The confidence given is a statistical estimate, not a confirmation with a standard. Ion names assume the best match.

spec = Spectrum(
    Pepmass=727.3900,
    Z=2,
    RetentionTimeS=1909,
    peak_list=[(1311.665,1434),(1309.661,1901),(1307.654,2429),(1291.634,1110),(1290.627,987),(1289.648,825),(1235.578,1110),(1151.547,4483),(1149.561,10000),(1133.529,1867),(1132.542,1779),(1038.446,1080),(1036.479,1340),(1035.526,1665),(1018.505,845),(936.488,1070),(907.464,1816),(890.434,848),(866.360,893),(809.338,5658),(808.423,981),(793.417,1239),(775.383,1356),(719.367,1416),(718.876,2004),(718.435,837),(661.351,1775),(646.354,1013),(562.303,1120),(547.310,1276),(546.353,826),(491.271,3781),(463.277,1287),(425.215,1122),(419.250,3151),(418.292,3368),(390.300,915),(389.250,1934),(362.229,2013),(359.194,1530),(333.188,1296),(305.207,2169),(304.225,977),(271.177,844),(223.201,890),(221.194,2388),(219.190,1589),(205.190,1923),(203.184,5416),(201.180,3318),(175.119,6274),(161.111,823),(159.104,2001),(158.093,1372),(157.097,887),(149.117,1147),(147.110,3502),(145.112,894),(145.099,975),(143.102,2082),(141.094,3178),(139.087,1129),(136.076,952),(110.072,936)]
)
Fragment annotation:
158.093,y1-NH3
175.119,y1
271.177,y2-NH3
389.250,y3
419.250,b1
547.310,b2
646.354,y5
661.351,b3
718.876,p-NH3 2+
793.417,y6
808.423,b4
890.434,y7-NH3
907.464,y7
936.488,b5
1018.505,y8-NH3
1035.526,y8
1149.561,b7-NH3
Suggested sequence: (itraq8)-NQNFQETLR [0.99]
Monoisotopic mass: 1452.7628 Da
Measured neutral mass: 1452.765 Da

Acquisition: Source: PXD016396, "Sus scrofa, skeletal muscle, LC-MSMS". Species: Sus scrofa domesticus. Sample conditions: run type: fraction series; strain: Duroc x Landrace x Large White crossbred; material: longissimus dorsi skeletal muscle; multiplexed diets: control (1.31% lysine), lysine deficiency (0.83% lysine), lysine rescue, pooled reference; fraction: 12. Proteolysis was carried out with trypsin. Run on Orbitrap Fusion, fragmented with HCD.